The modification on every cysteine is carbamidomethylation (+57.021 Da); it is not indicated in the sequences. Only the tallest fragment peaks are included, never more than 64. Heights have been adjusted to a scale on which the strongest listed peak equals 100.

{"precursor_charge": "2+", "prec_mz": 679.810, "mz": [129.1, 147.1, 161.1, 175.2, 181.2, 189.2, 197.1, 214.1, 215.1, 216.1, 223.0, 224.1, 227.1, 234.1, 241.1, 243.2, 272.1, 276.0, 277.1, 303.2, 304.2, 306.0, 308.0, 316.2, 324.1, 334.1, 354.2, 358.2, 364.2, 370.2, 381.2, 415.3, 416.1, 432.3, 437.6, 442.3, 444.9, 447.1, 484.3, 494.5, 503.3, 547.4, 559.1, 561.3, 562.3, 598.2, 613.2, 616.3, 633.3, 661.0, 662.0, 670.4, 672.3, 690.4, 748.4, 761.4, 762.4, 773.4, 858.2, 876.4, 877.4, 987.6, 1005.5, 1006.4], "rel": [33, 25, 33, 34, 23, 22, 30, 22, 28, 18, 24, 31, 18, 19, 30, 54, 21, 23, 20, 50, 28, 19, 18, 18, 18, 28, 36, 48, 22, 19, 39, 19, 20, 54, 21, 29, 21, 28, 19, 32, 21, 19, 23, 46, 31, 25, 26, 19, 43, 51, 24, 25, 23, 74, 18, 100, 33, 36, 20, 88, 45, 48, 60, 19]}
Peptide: (-nh3)-QELEDAEEERK
How sure: near certain
Could also be: none
Modified residues: ammonia loss on the N-terminus | Molecular formula: C55H87N15O25 | Calculated monoisotopic mass: 1357.5998 Da | Bonds covered: 9 of 10
Annotation:
129.1: y1-H2O+
147.1: y1+
223.0: b2-H2O+
224.1: b2-NH3+
241.1: b2+
303.2: y2+
354.2: b3+
381.2: y6++
415.3: y3-NH3+
432.3: y3+
503.3: y8++
561.3: y4+
598.2: b5+
672.3: y5-H2O+
690.4: y5+
761.4: y6+
762.4: y6+ isotope
876.4: y7+
877.4: y7+ isotope
1005.5: y8+
1006.4: y8+ isotope

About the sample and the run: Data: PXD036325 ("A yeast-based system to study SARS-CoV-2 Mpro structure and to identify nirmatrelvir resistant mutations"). The study covers Saccharomyces cerevisiae and Caenorhabditis elegans. The study builds a yeast system in which growth reports SARS-CoV-2 main protease (Mpro) activity and uses it to find nirmatrelvir-resistant Mpro mutants. The proteomics part compares whole-cell proteomes of yeast expressing active Mpro against yeast expressing the catalytically inactive C145A mutant, with three independent cultures each. Measured on Orbitrap Fusion Lumos. The fragment scans are low resolution (about ±0.5 m/z).